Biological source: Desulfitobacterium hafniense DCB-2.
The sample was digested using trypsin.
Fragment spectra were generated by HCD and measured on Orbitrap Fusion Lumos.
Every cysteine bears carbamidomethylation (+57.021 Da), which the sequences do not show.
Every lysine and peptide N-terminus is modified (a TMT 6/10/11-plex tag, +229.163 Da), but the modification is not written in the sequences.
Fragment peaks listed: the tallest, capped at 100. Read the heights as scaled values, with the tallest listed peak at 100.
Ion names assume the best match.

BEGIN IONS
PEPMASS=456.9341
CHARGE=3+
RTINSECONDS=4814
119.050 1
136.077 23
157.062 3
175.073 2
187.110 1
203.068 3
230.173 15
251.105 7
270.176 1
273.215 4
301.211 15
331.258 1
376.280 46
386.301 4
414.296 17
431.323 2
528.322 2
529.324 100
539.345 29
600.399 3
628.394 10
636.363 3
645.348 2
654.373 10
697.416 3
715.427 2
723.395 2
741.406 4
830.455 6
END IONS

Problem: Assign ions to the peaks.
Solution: 529.32 b3 | 376.28 y1 | 539.35 y2 | 136.08 imm Y | 414.30 b2 | 301.21 b1 | 230.17 tag ion | 654.37 y3 | 628.39 b4 | 830.46 b6 | 741.41 y4 | 386.30 a2 | 273.22 a1 | 697.42 b5-H2O | 600.40 a4 | 203.07 internal SD | 636.36 y3-H2O | 175.07 internal SD-CO | 715.43 b5 | 723.40 y4-H2O | 187.11 internal VS | 270.18 y2^2+

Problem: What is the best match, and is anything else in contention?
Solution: {"ALDVSDYK": 0.99}

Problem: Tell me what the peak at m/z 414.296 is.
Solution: m/z 414.296, ion b2, the first 2 residues (AL), charge 1+.

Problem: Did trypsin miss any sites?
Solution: No site was missed.